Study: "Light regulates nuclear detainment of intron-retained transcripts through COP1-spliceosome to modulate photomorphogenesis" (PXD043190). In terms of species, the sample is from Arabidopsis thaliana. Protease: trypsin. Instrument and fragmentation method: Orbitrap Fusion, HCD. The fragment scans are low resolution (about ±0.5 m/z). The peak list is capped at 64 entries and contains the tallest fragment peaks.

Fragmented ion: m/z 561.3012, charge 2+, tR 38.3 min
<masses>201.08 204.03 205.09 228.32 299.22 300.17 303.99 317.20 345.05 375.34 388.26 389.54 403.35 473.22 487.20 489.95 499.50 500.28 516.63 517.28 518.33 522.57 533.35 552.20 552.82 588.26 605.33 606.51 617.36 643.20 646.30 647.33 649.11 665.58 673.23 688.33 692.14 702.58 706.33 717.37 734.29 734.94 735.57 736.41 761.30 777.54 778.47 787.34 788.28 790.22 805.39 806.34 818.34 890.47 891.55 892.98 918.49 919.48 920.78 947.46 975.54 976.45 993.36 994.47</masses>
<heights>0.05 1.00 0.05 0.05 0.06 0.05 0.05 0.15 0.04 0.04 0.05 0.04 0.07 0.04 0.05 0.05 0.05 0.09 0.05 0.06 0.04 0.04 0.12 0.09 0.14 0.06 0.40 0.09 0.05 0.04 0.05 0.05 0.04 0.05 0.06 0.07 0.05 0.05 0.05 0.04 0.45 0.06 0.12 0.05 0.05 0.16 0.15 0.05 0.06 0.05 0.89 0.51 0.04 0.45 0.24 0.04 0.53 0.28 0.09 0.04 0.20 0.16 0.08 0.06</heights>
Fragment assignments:
204.03: y2
317.20: y3
388.26: y4
517.28: y5
818.34: y8
605.33: b5
734.29: b6
805.39: b7
918.49: b8
975.54: b9
299.22: y3-H2O
500.28: y5-NH3
473.22: b4-NH3
588.26: b5-NH3
717.37: b6-NH3
787.34: b7-H2O
788.28: b7-NH3
706.33: a6
552.20: precursor-H2O^2
606.51: b5 iso1
806.34: b7 iso1
919.48: b8 iso1
Best hit: RFSVDEAIGK, 0.99
Mods: none
Elemental formula: C49H80N14O16
Explained intensity: 61%
Bonds covered: 6 of 9
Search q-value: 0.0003
Measured neutral mass: 1120.588 Da